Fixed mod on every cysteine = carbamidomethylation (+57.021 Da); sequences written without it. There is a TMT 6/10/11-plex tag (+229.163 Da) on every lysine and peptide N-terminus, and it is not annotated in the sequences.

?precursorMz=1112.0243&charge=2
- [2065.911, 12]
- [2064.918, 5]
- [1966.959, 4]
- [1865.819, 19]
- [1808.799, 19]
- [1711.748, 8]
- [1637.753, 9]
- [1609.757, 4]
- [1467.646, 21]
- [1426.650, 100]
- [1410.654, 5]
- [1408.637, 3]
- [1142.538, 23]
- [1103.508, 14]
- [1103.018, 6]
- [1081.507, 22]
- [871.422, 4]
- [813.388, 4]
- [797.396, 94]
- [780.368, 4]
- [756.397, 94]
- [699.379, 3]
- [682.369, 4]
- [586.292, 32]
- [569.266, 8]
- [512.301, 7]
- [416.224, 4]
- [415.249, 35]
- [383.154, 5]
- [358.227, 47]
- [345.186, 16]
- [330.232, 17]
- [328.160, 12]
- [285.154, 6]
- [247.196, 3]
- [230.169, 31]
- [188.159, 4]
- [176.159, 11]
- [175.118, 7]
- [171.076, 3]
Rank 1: QGPP[Oxidation]GDP[Oxidation]GNP[Oxidation]GTDGLP[Oxidation]GAP[Oxidation]GR
Est. probability: 75%
Other candidates: none close
Precursor neutral mass: 2222.034 Da
What each peak is:
mz,ion
175.12,y1
345.19,y3
416.22,y4
586.29,y6
699.38,y7
756.40,y8
871.42,y9
1142.54,y12
1426.65,y15
1711.75,y18
1808.80,y19
1865.82,y20
358.23,b1
415.25,b2
512.30,b3
682.37,b5
797.40,b6
1081.51,b9
1467.65,b13
1637.75,b15
328.16,y3-NH3
569.27,y6-NH3
1408.64,y15-H2O
780.37,b6-NH3
330.23,a1
1609.76,a15
1103.02,precursor-H2O++
1103.51,precursor-NH3++
171.08,internal P[Oxidation]G
383.15,internal PP[Oxidation]GD
230.17,whole tag

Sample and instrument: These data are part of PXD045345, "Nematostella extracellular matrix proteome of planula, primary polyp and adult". The sample derives from Nematostella vectensis. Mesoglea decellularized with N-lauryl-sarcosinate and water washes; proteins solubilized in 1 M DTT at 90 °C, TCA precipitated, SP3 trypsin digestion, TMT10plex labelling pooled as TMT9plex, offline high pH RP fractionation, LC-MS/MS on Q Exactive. Recorded for this sample: material: decellularized mesoglea (extracellular matrix). Protease for the digest: trypsin. Measured on Q Exactive.